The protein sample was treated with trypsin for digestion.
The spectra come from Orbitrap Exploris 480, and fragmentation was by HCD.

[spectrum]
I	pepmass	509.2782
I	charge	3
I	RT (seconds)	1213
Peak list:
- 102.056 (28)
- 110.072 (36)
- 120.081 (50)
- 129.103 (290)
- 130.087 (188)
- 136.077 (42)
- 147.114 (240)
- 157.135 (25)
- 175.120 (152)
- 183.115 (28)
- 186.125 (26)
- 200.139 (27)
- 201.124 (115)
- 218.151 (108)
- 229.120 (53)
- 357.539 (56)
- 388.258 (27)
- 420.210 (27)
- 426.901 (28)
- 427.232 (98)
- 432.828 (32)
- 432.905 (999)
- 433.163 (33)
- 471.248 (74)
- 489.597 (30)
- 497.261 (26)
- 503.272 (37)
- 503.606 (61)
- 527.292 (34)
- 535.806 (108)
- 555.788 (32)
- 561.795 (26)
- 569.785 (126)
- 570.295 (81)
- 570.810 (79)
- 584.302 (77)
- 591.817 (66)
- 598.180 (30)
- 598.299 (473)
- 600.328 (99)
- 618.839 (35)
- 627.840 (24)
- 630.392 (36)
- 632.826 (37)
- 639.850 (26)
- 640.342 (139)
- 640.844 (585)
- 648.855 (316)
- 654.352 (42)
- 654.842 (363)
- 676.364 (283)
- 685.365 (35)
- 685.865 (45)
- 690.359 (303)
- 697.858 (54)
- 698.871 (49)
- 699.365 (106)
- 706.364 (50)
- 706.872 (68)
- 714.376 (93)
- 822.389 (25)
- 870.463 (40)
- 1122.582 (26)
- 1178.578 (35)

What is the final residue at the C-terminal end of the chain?
K, lysine.

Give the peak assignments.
[(102.056, "imm E"), (120.081, "imm F"), (129.103, "y1-H2O"), (130.087, "y1-NH3"), (136.077, "imm Y"), (147.114, "y1"), (200.139, "y2-H2O"), (201.124, "y2-NH3"), (218.151, "y2"), (388.258, "y4"), (420.210, "b6²⁺"), (503.272, "precursor-H2O³⁺"), (503.606, "precursor-NH3³⁺"), (569.785, "b9²⁺"), (598.299, "b10²⁺"), (654.842, "b11²⁺"), (676.364, "y12-H2O²⁺"), (685.365, "y12²⁺"), (685.865, "y12²⁺ M+1"), (690.359, "b12²⁺"), (822.389, "b6-NH3"), (1178.578, "b10-NH3")]

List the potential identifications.
* RFSRYELGEGLAK, very strong

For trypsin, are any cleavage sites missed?
2 skipped, after R1 and R4.